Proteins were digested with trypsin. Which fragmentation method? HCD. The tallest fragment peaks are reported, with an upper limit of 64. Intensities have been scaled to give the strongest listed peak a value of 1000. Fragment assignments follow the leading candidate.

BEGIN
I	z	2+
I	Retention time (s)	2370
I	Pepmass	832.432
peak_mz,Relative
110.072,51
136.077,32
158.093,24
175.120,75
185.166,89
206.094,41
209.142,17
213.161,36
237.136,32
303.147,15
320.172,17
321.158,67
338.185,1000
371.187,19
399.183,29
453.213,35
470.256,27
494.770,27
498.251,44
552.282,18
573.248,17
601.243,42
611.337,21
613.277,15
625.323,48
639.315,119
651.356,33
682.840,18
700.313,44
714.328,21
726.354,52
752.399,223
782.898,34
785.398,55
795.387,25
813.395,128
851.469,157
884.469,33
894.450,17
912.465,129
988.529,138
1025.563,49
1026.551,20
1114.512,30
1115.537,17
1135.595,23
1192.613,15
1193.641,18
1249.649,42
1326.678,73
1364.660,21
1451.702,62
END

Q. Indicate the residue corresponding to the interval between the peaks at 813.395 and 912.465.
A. Observed difference: 99.070. Matching residue: valine (V). Residue mass: 99.068.

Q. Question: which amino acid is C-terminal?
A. Arginine (R).

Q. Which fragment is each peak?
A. 110.072 Imm-H | 136.077 Imm-Y | 158.093 y1-NH3 | 175.120 y1 | 185.166 a2 | 209.142 int. HV-CO | 213.161 b2 | 237.136 int. HV | 320.172 y2-H2O | 321.158 y2-NH3 | 338.185 y2 | 399.183 int. GGFH | 453.213 y3 | 494.770 y8++ | 552.282 y4 | 625.323 y11++ | 639.315 y5 | 682.840 y12++ | 726.354 y13++ | 752.399 y6 | 782.898 y14++ | 785.398 a8 | 795.387 b8-H2O | 813.395 b8 | 851.469 y7 | 884.469 a9 | 894.450 b9-H2O | 912.465 b9 | 988.529 y8 | 1135.595 y9 | 1192.613 y10 | 1193.641 b12-H2O | 1249.649 y11 | 1326.678 b13 | 1364.660 y12 | 1451.702 y13

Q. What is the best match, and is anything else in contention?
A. VLSDGGFHVLSVDYR
Confidence in the match: 0.99
Other possibilities: none in contention

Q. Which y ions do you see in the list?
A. y1, y2, y3, y4, y5, y6, y7, y8, y9, y10, y11, y12, y13 and y14.

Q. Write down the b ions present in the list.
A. b2, b8, b9 and b13.

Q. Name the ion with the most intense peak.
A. Ion y2 is the peak at m/z 338.185: the last 2 residues (YR), charge 1+.

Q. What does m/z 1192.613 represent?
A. The peak at m/z 1192.613 is the ion y10, which here means the last 10 residues (GFHVLSVDYR), charge 1+.